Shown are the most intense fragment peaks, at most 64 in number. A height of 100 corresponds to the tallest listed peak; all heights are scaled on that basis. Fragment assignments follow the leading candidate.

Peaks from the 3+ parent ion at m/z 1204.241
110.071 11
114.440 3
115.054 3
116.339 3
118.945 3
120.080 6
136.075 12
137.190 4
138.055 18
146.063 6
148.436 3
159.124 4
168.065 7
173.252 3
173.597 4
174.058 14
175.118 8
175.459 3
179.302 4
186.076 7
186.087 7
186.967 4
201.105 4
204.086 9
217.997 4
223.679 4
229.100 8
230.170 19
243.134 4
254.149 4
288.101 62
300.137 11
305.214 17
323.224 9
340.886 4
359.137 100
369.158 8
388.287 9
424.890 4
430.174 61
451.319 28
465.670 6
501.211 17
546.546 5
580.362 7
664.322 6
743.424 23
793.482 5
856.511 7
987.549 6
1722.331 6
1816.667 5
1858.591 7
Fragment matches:
110.071  immonium H
136.075  immonium Y
146.063  a1
174.058  b1
186.087  int(NA)
201.105  int(PM-CO)
229.100  int(PM)
288.101  b2
300.137  int(PMA)
305.214  intact tag
359.137  b3
430.174  b4
451.319  y1
501.211  b5
580.362  y2
743.424  y3
856.511  y4
987.549  y5
Interpretation: (+42.01)-MNAAASSYPMASLYVGDLHSDVTEAMLYEK(+304.21)
P(correct): 90%
PTMs: acetylation on the N-terminus and a TMTpro tag on K30
Monoisotopic mass: 3609.7002 Da
Matched intensity: 66%
Protein match: Polyadenylate-binding protein (Pabpc4, Q6PHQ9)
Residues: 1-30
Observed mass: 3609.701 Da

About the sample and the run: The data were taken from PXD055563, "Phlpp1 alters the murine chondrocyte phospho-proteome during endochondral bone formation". The analysed material came from Mus musculus. The sample: material: chondrocytes; extract: total protein (unenriched); fraction: 11. The protease here was trypsin. Data acquired on Orbitrap Fusion Lumos.